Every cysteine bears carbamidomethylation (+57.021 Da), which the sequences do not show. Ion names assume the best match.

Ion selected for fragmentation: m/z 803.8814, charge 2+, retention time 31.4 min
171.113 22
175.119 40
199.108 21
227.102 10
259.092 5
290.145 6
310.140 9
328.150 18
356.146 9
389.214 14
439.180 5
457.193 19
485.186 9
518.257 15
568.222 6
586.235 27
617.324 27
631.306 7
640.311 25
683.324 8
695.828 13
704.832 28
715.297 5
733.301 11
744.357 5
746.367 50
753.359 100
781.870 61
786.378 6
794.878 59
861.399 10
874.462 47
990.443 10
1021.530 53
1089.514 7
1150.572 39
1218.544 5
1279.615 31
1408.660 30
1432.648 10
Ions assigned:
- y1, 175.119
- y2, 290.145
- y3, 389.214
- y4, 518.257
- y5, 617.324
- y6, 746.367
- y7, 874.462
- y8, 1021.530
- y9, 1150.572
- y10, 1279.615
- y10^2+, 640.311
- y11, 1408.660
- y11^2+, 704.832
- y12^2+, 753.359
- b2, 199.108
- b3, 328.150
- b4, 457.193
- b5, 586.235
- b6, 733.301
- b7, 861.399
- b8, 990.443
- b9, 1089.514
- b10, 1218.544
- b12, 1432.648
- y10-H2O^2+, 631.306
- y11-H2O^2+, 695.828
- y12-H2O^2+, 744.357
- b3-H2O, 310.140
- b4-H2O, 439.180
- b5-H2O, 568.222
- b6-H2O, 715.297
- a2, 171.113
- p-H2O^2+, 794.878
- internal-PE, 227.102
- internal-EE, 259.092
- internal-PEE, 356.146
- internal-PEEE, 485.186
Peptide: TPEEEFKEVEVDR
Confidence: firm
Not ruled out: none
Elemental formula: C69H107N17O27
Calculated monoisotopic mass: 1605.7522 Da
Mass error: -2.5 ppm
From protein: Collagen type XII alpha 1 chain (Col12a1, A0A0G2KAJ7)
Order taken from the database: none

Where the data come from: This one is from Rattus norvegicus. Experimental condition: material: decellularized polycaprolactone fiber reinforced biotube. Digestion enzyme: trypsin. The instrument was Orbitrap Fusion, and the fragmentation method was HCD.